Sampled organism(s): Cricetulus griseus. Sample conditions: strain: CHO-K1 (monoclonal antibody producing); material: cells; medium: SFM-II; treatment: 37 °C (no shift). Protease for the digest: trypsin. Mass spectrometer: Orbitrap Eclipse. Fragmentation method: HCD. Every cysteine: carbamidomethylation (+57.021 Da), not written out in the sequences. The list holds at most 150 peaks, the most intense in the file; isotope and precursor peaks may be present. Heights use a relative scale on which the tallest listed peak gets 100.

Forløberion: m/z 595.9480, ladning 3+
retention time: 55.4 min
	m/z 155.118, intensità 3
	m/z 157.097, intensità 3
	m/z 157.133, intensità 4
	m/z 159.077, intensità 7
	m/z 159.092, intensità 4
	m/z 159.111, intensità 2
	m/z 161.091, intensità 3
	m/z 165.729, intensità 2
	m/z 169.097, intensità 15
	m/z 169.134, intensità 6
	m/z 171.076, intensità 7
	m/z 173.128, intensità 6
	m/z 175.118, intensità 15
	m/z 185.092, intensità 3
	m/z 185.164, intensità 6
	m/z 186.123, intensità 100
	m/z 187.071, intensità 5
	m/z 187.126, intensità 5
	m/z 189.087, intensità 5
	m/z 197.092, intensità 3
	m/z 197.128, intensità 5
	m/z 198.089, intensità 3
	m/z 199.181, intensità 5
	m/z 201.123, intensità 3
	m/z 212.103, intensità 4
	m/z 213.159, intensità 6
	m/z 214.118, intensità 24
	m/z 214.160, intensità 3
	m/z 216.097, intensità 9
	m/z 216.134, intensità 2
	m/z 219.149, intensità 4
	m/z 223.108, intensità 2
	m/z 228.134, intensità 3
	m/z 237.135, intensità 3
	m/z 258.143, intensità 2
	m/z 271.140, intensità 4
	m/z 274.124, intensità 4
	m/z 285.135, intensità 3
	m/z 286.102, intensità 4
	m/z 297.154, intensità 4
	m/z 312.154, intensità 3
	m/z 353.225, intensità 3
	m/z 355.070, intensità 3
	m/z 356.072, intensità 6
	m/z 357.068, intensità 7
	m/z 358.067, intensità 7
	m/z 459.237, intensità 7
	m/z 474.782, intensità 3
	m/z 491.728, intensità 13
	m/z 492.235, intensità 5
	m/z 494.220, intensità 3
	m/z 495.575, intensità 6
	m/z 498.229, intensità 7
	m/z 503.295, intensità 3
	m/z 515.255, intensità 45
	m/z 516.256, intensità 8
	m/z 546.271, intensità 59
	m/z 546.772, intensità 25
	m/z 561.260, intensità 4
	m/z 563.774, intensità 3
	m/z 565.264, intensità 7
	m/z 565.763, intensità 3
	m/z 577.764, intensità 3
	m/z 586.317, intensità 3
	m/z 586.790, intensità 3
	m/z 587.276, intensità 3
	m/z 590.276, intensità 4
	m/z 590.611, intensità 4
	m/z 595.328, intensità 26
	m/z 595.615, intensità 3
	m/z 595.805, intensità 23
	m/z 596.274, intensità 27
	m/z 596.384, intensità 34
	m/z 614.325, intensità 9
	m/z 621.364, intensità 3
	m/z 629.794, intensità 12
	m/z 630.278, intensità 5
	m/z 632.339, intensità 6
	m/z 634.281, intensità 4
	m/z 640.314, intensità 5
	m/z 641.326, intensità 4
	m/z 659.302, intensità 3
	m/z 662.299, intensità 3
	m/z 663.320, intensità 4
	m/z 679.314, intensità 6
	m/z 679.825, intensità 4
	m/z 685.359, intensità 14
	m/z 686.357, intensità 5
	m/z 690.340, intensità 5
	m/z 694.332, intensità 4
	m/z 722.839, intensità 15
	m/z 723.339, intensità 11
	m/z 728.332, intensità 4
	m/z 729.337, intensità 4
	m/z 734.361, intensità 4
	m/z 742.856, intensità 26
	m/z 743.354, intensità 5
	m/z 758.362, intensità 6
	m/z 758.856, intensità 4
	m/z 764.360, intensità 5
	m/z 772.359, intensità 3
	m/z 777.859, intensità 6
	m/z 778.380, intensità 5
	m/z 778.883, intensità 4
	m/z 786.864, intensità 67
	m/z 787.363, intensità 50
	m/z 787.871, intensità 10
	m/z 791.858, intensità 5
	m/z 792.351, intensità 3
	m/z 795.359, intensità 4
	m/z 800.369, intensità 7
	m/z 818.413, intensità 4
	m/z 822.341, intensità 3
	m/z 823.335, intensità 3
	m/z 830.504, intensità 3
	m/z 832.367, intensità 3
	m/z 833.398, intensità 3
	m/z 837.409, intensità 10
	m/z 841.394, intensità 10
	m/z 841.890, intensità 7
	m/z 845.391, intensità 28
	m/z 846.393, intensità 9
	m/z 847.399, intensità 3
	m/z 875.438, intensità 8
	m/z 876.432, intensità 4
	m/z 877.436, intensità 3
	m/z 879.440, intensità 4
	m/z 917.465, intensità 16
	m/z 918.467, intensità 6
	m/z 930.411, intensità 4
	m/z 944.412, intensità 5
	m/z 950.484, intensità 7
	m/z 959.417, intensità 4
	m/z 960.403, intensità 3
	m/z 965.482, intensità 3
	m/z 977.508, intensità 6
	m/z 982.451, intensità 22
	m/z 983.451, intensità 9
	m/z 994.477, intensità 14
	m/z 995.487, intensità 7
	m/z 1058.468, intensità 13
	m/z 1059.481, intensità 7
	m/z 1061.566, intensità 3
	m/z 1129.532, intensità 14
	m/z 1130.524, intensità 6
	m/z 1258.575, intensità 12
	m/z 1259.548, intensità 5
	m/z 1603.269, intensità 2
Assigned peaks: 186.123 is a2+ | 786.864 is y14++ | 787.363 is y14++ isotope | 515.255 is y4+ | 845.391 is y7+ | 214.118 is b2+ | 982.451 is y8+ | 175.118 is y1+ | 722.839 is y12++ | 685.359 is y6+ | 1129.532 is y9+ | 491.728 is y8++ | 1258.575 is y10+ | 723.339 is y12++ isotope | 787.871 is y14++ 2nd isotope | 983.451 is y8+ isotope | 846.393 is y7+ isotope | 614.325 is y5+ | 216.097 is GAS internal | 516.256 is y4+ isotope | 565.264 is y9++ | 159.077 is AS internal | 498.229 is y4-NH3+ | 758.362 is y13++ | 679.314 is y11++ | 777.859 is y14-H2O++ | 169.134 is VP-CO internal | 197.128 is VP internal | 686.357 is y6+ isotope | 187.126 is a2+ isotope | 590.276 is prec-NH3+++ | 271.140 is b3+ | 212.103 is PN internal | 590.611 is prec-NH3+++ isotope | 285.135 is FH internal | 565.763 is y9++ isotope | 847.399 is y7+ 2nd isotope | 157.097 is VG internal | 198.089 is GAS-H2O internal | 197.092 is b2-NH3+ | 228.134 is VGA internal | 258.143 is ASV internal
Best candidate: NVGASVEFHCAVPNER - 0.99
PTMs: only the fixed ones | Calculated monoisotopic mass: 1784.8264 Da | Precursor mass error: -2.4 ppm | Order not shown by the fragments: N1-V2, P13-E15